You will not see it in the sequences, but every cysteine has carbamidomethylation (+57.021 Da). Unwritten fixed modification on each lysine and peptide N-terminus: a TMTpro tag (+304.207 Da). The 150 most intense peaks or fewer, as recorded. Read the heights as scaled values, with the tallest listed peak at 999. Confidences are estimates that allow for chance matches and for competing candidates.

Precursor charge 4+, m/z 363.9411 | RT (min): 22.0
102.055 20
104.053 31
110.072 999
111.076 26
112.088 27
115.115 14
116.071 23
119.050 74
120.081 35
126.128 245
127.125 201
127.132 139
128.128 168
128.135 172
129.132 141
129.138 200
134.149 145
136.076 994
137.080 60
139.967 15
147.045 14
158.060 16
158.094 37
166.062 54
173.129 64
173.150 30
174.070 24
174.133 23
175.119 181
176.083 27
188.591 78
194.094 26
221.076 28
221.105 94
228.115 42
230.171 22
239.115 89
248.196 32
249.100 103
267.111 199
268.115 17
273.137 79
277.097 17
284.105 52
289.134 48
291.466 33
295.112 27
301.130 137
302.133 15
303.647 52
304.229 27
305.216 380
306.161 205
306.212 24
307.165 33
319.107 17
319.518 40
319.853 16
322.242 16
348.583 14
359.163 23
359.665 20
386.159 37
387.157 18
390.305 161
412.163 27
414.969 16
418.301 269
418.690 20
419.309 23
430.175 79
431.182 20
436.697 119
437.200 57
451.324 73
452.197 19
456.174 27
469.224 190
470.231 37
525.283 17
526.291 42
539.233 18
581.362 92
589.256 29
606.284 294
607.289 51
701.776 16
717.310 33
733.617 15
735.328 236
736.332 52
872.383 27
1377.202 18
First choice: LYHEHYMR - firm, 99%
Mods: only the fixed ones
Precursor error: +3.3 ppm
Protein match: LHFPL tetraspan subfamily member 4 protein (Lhfpl4, Q5U4E0)
Location: 10-17
Protein's organism: Mus musculus
Observed mass: 1451.735 Da
Order taken from the database: none
Identified fragments: y1 (175.119), y2 (306.161), y3 (469.224), y4 (606.284), y4(2+) (303.647), y5 (735.328), y6 (872.383), y6(2+) (436.697), y6(3+) (291.466), b1 (418.301), b2 (581.362), y1-NH3 (158.094), y2-NH3 (289.134), y3-NH3 (452.197), y4-NH3 (589.256), y5-H2O (717.310), y5-H2O(2+) (359.163), a1 (390.305), HE-CO internal (239.115), HE-H2O internal (249.100), HE internal (267.111), YH-CO internal (273.137), YM internal (295.112), YH internal (301.130), YHE-H2O internal (412.163), YHE internal (430.175), Imm-E (102.055), Imm-M (104.053), Imm-H (110.072), Imm-R-NH3 (112.088), Imm-Y (136.076), whole tag (305.216), reporter ion (126.128), reporter ion (127.125), reporter ion (127.132), reporter ion (128.128), reporter ion (128.135), reporter ion (129.132), reporter ion (129.138), reporter ion (134.149), Imm-H M+1 (111.076), Imm-Y M+1 (137.080), HE internal M+1 (268.115), YH internal M+1 (302.133), y2 M+1 (307.165), y5-H2O(2+) M+1 (359.665), b1 M+1 (419.309), YHE internal M+1 (431.182), y6(2+) M+1 (437.200), y3 M+1 (470.231), y4 M+1 (607.289), y5 M+1 (736.332)

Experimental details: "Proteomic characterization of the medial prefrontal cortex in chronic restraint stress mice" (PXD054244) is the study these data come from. Taxon: Mus musculus. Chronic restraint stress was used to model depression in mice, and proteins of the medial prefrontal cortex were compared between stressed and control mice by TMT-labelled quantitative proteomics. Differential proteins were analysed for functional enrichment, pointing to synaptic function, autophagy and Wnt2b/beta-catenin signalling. Recorded for this sample: material: medial prefrontal cortex. The enzyme used for digestion was trypsin. What were the spectra measured on? Orbitrap Fusion Lumos.